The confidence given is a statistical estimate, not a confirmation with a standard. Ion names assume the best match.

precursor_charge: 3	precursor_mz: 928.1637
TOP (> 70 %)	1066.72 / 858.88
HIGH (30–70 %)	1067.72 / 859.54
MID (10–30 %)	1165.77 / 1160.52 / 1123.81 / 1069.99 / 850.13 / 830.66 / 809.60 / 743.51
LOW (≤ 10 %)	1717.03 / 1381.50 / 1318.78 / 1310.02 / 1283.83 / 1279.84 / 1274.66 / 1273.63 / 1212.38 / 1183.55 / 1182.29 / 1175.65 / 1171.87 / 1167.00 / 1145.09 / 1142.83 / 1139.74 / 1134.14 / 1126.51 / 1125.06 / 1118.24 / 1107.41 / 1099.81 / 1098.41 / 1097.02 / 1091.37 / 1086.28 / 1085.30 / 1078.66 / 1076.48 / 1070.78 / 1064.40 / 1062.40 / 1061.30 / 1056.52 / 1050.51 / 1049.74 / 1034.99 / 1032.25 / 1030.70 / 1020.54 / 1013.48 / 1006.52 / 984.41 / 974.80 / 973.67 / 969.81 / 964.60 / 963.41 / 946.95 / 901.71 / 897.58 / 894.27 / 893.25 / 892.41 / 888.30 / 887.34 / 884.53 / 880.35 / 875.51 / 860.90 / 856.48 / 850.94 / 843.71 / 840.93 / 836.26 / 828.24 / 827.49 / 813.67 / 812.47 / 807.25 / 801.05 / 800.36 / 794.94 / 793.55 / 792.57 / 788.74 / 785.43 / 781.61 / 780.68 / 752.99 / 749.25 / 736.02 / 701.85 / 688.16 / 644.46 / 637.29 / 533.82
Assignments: y10²⁺ (533.82), y6 (644.46), b12²⁺ (701.85), y7 (743.51), b14²⁺ (809.60), b15-H2O²⁺ (850.13), y8 (856.48), b15²⁺ (858.88), y9 (969.81), b9 (1013.48), b18²⁺ (1020.54), y10-NH3 (1049.74), y10 (1066.72), y10+i (1067.72), b19²⁺ (1069.99), b20²⁺ (1126.51), b10 (1160.52), y11 (1165.77), y21²⁺ or b21²⁺ (1183.55), b11 (1273.63), b11+i (1274.66), y12 (1279.84), b24²⁺ (1318.78)
ID: AVMDH(cam)ISDSFLETNVPLLVLIEAAK
Certainty: unlikely, 35%
Alternatives: (cam)-AVMDHISDSFLETNVPLLVLIEAAK (unlikely, 15%); AVMD(cam)HISDSFLETNVPLLVLIEAAK (unlikely, 10%); AVMDHISD(cam)SFLETNVPLLVLIEAAK (unlikely, 5%); none of these (unlikely, 35%)
The peaks do not settle the modification site.
Measured neutral mass: 2781.469 Da

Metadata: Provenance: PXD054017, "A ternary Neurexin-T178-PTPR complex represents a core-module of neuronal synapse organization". The study's record names Mus musculus and Rattus norvegicus. The sample: material: brain membrane fraction; treatment: affinity purification with anti-RTN4R; method: Orbitrap Elite, CID top10. The digest was prepared with trypsin. Low-resolution MS/MS; allow 0.5 m/z on fragment masses.